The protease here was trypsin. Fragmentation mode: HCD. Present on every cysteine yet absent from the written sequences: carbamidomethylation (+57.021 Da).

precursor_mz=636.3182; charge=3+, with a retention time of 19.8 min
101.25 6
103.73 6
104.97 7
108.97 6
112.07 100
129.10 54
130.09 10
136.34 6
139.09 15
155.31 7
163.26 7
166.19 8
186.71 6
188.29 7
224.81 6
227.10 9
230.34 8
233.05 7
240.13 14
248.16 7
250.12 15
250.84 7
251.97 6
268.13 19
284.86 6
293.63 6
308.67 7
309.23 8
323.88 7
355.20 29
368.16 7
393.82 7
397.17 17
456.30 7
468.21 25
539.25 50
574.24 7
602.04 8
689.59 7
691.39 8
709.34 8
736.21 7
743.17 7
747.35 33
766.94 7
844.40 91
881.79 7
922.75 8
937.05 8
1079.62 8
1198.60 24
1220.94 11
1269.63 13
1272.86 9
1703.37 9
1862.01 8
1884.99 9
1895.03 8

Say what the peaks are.
- a1, 112.07
- y1-18, 129.10
- y1-17, 130.09
- PE internal, 227.10
- a2, 240.13
- y2, 248.16
- b2-18, 250.12
- b2, 268.13
- PEK internal, 355.20
- b3, 397.17
- b4, 468.21
- b5, 539.25
- b7, 709.34
- y7, 747.35
- y8, 844.40
- y11, 1198.60
- y12, 1269.63

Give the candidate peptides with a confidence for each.
1. [+42.0106]-PQEAAVAPEKPPASDETK 99%